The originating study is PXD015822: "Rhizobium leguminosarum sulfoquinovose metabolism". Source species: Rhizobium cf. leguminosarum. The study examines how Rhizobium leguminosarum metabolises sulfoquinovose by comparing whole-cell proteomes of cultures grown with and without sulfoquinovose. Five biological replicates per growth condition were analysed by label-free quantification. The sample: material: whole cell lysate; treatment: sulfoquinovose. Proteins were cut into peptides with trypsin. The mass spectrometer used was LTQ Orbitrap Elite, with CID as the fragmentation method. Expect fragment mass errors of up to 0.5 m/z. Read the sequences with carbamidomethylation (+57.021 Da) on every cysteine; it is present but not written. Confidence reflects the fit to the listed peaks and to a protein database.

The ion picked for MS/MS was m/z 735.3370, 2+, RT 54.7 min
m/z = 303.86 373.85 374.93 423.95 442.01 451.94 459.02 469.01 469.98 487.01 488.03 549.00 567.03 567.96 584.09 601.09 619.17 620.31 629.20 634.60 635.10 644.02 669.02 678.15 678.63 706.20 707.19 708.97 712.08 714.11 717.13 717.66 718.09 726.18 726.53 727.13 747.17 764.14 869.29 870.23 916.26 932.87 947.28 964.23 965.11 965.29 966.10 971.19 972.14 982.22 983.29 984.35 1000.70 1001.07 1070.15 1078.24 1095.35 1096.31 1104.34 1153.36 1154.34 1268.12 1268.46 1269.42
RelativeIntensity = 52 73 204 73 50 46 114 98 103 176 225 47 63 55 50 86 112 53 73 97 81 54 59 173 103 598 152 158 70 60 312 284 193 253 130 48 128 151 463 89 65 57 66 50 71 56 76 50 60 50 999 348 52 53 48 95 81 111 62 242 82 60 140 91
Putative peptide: NSDGINYSMLAER, 99%
Calculated mass: 1468.6616 Da
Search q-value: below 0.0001
Residues the ladder does not order: E12-R13
Peaks accounted for: 983.29: y8+, 706.20: y6+, 869.29: y7+, 984.35: y8+ isotope, 726.18: p-H2O++, 1153.36: y10+, 488.03: y4+, 374.93: y3+, 487.01: b5+, 678.15: y12++, 707.19: y6+ isotope, 764.14: b7+, 1268.46: y11+, 747.17: b7-NH3+, 459.02: a5+, 619.17: y5+, 1096.31: y9+, 469.98: b5-NH3+, 469.01: b5-H2O+, 634.60: y11++, 1078.24: b10-NH3+, 1269.42: y11+ isotope, 870.23: y7+ isotope, 601.09: b6+, 1154.34: y10+ isotope, 1095.35: b10+, 373.85: b4+, 965.11: b9-NH3+, 620.31: y5+ isotope, 303.86: y2+, 964.23: b9-H2O+, 982.22: b9+, 584.09: b6-NH3+